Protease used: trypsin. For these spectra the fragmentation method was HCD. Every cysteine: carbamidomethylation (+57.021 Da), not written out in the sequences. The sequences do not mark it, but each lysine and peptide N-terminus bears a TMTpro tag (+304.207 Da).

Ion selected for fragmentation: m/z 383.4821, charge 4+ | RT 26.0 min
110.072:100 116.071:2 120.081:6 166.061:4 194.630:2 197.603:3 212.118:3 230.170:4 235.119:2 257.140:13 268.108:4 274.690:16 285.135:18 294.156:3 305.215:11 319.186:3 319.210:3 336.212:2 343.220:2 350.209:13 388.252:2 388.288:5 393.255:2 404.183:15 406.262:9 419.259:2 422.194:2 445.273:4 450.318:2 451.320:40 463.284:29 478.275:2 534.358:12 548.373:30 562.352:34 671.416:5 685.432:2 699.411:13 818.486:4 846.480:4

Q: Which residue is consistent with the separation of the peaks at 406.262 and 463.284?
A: Delta = 57.022; match: glycine (G) (residue mass 57.021).

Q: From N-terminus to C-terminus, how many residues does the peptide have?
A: The peptide is 8 residues long.

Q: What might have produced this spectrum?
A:
#1 TGVHFHPK 99%

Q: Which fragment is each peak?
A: 451.32 (y1) | 548.37 (y2) | 274.69 (y2²⁺) | 685.43 (y3) | 343.22 (y3²⁺) | 406.26 (b1) | 463.28 (b2) | 562.35 (b3) | 699.41 (b4) | 350.21 (b4²⁺) | 846.48 (b5) | 445.27 (b2-H2O) | 534.36 (a3) | 671.42 (a4) | 818.49 (a5) | 235.12 (HP internal) | 257.14 (HF-CO internal) | 285.14 (HF internal) | 294.16 (GVH internal) | 422.19 (HFH internal) | 110.07 (immonium H) | 120.08 (immonium F) | 305.22 (cleaved tag)

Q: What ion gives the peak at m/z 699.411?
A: m/z 699.411 is labelled b4, which refers to the first 4 residues (TGVH), charge 1+.

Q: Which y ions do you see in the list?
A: y1, y2 and y3.